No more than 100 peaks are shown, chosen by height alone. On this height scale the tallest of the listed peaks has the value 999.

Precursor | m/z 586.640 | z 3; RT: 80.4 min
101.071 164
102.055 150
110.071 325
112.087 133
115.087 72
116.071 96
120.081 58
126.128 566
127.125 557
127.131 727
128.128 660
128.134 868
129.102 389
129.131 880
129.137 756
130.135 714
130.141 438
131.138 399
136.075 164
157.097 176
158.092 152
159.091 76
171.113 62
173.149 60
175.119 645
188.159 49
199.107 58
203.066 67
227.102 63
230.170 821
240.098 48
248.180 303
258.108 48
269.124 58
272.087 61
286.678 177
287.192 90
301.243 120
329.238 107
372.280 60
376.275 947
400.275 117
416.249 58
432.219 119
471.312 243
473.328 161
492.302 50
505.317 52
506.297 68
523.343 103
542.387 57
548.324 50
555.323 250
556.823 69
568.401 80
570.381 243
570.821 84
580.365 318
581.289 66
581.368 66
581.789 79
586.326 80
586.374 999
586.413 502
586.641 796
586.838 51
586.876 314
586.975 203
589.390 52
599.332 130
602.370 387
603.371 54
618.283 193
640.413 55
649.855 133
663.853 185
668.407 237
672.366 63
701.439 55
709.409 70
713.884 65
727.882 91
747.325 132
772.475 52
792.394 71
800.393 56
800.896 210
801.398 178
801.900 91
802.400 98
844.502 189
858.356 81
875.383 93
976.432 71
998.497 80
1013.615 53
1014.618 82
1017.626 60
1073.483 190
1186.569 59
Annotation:
m/z 175.119: y_1 +R
m/z 432.219: y_3 +QE
m/z 618.283: y_5 +GE
m/z 747.325: y_6 +E
m/z 875.383: y_7 +Q
m/z 976.432: y_8 +T
m/z 1073.483: y_9 +P
m/z 1186.569: y_10 +L
m/z 416.249: b_1 +[TMT6plex]-W
m/z 286.678: b_2 2+ +R
m/z 506.297: b_6 2+
m/z 570.821: b_7 2+ +E
m/z 599.332: b_8 2+ +G
m/z 663.853: b_9 2+ +E
m/z 727.882: b_10 2+ +Q
m/z 158.092: y_1-NH3
m/z 858.356: y_7-NH3
m/z 555.323: b_2-NH3
m/z 668.407: b_3-NH3
m/z 586.641: precursor 3+
m/z 101.071: Q immonium
m/z 102.055: E immonium
m/z 112.087: R-NH3 immonium
m/z 159.091: W immonium
m/z 230.170: whole tag
m/z 126.128: reporter
m/z 127.125: reporter
m/z 127.131: reporter
m/z 128.128: reporter
m/z 128.134: reporter
m/z 129.131: reporter
m/z 129.137: reporter
m/z 130.135: reporter
m/z 130.141: reporter
m/z 131.138: reporter
m/z 586.975: precursor 3+ iso1
Interpretation: [TMT6plex]-WRLPTQEGEQER
P(correct): 0.99
PTMs: a TMT 6/10/11-plex tag on the N-terminus | Molecular formula: C73[13C]4H121N22[15N]O24 | Explained intensity: 56% | Bonds covered: 11 of 11 | Organism: Mus musculus | Measured neutral mass: 1756.898 Da

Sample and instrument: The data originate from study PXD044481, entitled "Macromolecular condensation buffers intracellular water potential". Origin (species): Mus musculus. Conditions of this sample: material: primary lung fibroblasts; tmt channels: control, hypoosmotic, hyperosmotic, low temperature, high temperature (duplicates) mixed in one run. Digestion: trypsin. Recorded with HCD fragmentation (instrument: Q Exactive).